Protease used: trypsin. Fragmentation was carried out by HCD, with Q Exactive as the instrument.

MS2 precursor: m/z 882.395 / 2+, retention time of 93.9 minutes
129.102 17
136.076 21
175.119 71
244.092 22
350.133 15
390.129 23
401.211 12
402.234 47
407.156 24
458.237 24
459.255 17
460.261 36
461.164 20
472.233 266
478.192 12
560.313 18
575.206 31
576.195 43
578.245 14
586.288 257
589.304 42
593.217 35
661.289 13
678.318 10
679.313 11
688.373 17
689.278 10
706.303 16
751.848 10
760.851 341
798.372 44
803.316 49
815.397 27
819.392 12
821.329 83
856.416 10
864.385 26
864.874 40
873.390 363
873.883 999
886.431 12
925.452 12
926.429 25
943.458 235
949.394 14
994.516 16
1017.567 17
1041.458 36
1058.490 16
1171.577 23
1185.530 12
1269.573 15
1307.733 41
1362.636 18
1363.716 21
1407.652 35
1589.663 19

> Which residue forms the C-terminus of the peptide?
Residue: arginine (R).

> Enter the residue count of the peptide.
It has 15 residues.

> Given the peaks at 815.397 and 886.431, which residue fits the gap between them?
They sit 71.034 apart, and that matches alanine (A) (residue mass 71.037).

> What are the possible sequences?
QDYADIDGAPEERER (0.99)

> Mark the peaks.
136.076 Y immonium | 175.119 y1 | 244.092 b2 | 350.133 internal DYA | 390.129 b3-NH3 | 407.156 b3 | 460.261 y3 | 461.164 b4-NH3 | 472.233 y8^2 | 478.192 b4 | 575.206 b5-H2O | 576.195 b5-NH3 | 586.288 y10^2 | 589.304 y4 | 593.217 b5 | 679.313 y12^2 | 689.278 b6-NH3 | 706.303 b6 | 751.848 y13-H2O^2 | 760.851 y13^2 | 798.372 y6-NH3 | 803.316 b7-H2O | 815.397 y6 | 821.329 b7 | 873.390 precursor-H2O^2 | 873.883 precursor-NH3^2 | 886.431 y7 | 925.452 y8-H2O | 926.429 y8-NH3 | 943.458 y8 | 949.394 b9 | 1041.458 y9-NH3 | 1058.490 y9 | 1171.577 y10 | 1269.573 y11-NH3 | 1589.663 b14

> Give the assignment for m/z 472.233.
Ion y8^2 is the peak at m/z 472.233: the last 8 residues (GAPEERER), charge 2+.

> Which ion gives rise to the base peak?
At m/z 873.883: precursor-NH3^2, corresponding to the whole peptide after loss of ammonia.